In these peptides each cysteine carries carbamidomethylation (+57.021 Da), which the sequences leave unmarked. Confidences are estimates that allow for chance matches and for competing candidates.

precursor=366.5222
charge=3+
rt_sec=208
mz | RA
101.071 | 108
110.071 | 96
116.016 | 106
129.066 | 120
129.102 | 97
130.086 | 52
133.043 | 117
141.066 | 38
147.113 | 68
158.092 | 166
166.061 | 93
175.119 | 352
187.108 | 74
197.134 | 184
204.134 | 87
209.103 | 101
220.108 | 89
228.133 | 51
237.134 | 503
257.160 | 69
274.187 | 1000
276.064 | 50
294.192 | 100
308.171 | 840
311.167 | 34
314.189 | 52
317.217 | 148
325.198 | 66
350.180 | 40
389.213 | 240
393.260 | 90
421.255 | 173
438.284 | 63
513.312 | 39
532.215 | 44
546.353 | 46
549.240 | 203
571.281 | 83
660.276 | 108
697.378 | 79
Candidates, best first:
- VHAIQCDVR (firm)
Formula: C45H76N16O14S | Precursor mass error: +0.0 ppm | Cleavages seen: 7 of 8 | Precursor neutral mass: 1096.545 Da
Peaks accounted for: 175.119 -> y1 +R; 274.187 -> y2 +V; 389.213 -> y3 +D; 549.240 -> y4 +C; 237.134 -> b2 +VH; 308.171 -> b3 +A; 421.255 -> b4 +I; 158.092 -> y1-17; 257.160 -> y2-17; 532.215 -> y4-17; 660.276 -> y5-17; 393.260 -> a4; 209.103 -> int. HA; 276.064 -> int. CD; 101.071 -> imm Q; 110.071 -> imm H; 133.043 -> imm C(cam)

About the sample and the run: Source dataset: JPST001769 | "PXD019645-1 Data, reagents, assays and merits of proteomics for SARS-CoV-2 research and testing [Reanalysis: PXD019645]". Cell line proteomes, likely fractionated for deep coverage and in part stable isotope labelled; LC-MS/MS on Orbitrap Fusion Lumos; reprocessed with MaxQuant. The protease here was trypsin. Source instrument: Orbitrap Fusion Lumos.